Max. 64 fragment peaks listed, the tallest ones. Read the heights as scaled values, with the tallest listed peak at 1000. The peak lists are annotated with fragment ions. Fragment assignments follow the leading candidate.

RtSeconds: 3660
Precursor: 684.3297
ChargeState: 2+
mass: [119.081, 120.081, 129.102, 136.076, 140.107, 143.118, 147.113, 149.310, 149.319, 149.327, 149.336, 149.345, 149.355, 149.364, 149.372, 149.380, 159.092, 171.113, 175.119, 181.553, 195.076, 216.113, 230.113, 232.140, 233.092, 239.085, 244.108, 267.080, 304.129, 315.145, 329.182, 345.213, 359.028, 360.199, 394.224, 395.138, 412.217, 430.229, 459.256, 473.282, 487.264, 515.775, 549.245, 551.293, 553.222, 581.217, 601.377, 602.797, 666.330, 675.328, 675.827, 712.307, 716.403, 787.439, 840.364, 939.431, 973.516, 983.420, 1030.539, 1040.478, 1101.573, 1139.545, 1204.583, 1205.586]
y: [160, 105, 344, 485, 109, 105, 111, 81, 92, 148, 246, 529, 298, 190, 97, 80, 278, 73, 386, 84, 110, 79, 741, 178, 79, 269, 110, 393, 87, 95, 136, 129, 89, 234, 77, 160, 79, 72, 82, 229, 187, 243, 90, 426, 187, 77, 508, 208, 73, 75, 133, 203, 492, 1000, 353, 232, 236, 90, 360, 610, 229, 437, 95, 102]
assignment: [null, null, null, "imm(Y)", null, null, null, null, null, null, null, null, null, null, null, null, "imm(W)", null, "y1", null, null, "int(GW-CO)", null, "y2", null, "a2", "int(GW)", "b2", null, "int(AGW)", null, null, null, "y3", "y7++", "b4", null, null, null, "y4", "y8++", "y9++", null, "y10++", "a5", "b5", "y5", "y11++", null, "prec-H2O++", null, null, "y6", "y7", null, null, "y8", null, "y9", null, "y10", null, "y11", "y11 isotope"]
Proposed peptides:
1. YCAGWADKIQGR | 0.99
PTMs: none; Elemental formula: C60H90N18O17S; Calculated mass: 1366.6452 Da; Error: -0.3 ppm; Bonds covered: 11 of 11; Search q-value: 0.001; Protein: Aldehyde dehydrogenase 1A1 (ALDH1A1, P00352); Residues: 132-143; Taxon: Homo sapiens; Precursor neutral mass: 1366.645 Da; Order not fixed by the main ion series: none

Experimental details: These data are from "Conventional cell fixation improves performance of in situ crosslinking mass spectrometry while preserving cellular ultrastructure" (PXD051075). Species listed for the study: Escherichia coli and Homo sapiens. Sample details: strain: A549; material: cells; treatment: no fixation; dose: 1 mM labeling reagent; time: 30 min labeling; medium: Ham's F-12K with 10% FBS. The protein sample was treated with trypsin for digestion. The measurements used Orbitrap Eclipse as the mass spectrometer and HCD for fragmentation.